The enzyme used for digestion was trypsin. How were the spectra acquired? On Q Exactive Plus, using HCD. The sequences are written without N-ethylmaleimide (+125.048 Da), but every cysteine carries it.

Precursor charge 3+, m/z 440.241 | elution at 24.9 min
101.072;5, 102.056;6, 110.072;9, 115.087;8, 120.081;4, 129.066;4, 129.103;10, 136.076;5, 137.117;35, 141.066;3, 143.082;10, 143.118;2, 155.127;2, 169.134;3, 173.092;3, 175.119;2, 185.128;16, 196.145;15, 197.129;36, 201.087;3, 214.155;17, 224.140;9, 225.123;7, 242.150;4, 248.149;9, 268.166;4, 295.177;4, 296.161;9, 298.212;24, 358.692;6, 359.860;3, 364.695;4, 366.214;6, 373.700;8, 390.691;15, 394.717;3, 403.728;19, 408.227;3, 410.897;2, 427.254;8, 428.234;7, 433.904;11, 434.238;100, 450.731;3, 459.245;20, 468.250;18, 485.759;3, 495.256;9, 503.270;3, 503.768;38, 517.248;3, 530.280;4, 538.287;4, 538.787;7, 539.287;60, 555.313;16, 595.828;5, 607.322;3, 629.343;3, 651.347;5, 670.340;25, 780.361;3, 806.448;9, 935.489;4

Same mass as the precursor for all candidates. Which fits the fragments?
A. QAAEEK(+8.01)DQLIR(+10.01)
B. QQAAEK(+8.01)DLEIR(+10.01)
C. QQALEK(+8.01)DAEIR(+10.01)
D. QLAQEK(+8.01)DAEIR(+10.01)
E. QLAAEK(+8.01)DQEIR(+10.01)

QLAAEK(+8.01)DQEIR(+10.01), candidate E.

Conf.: confident
Ion assignments: a1 101.072, imm E 102.056, internal AA-CO 115.087, internal AA 143.082, internal AE-CO 173.092, y1 185.128, internal AE 201.087, a2 214.155, b2-H2O 224.140, b2-NH3 225.123, b2 242.150, b3-H2O 295.177, b3-NH3 296.161, y2 298.212, y9 3+ 359.860, b4-H2O 366.214, b7-H2O 2+ 373.700, y6 2+ 403.728, y3 427.254, precursor-H2O 3+ 434.238, y7-H2O 2+ 459.245, y7 2+ 468.250, b5-H2O 495.256, y8 2+ 503.768, y9-H2O 2+ 530.280, y4-NH3 538.287, y9 2+ 539.287, y4 555.313, y10 2+ 595.828, y5 670.340, y6 806.448, y7 935.489